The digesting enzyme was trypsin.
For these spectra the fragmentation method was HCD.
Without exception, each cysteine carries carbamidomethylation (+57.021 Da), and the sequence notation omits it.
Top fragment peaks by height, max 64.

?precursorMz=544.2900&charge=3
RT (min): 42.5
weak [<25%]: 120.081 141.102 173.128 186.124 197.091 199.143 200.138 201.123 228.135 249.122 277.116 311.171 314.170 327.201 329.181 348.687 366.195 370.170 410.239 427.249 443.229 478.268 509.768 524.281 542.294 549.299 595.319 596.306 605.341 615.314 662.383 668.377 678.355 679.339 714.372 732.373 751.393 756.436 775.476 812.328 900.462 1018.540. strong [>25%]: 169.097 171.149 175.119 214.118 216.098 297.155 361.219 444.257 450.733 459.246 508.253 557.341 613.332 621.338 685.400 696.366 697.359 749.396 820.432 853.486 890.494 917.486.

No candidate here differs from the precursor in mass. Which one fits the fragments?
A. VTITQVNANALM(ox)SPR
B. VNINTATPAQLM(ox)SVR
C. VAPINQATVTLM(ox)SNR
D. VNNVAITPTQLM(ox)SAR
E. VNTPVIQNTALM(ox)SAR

The answer is B, VNINTATPAQLM(ox)SVR. Matches (b and y ions) = 3 for A, 16 for B, 1 for C, 3 for D and 3 for E.

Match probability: 99%
Peak assignments: 141.102 PA-CO internal, 169.097 PA internal, 175.119 y(1), 186.124 a(2), 197.091 b(2)-NH3, 200.138 NI-CO internal, 214.118 b(2), 216.098 NT internal, 228.135 NI internal, 297.155 PAQ internal, 311.171 y(5)^2, 327.201 b(3), 329.181 INT internal, 361.219 y(3), 366.195 y(6)-H2O^2, 410.239 PAQL internal, 427.249 y(8)-CH4SO^2, 444.257 y(4)-CH4SO, 450.733 y(8)-NH3^2, 459.246 y(8)^2, 508.253 y(4), 509.768 y(9)^2, 524.281 b(5)-H2O, 542.294 b(5), 557.341 y(5)-CH4SO, 595.319 b(6)-H2O, 596.306 b(6)-NH3, 613.332 b(6), 621.338 y(5), 685.400 y(6)-CH4SO, 696.366 b(7)-H2O, 714.372 b(7), 732.373 y(6)-NH3, 749.396 y(6), 756.436 y(7)-CH4SO, 820.432 y(7), 853.486 y(8)-CH4SO, 900.462 y(8)-NH3, 917.486 y(8), 1018.540 y(9)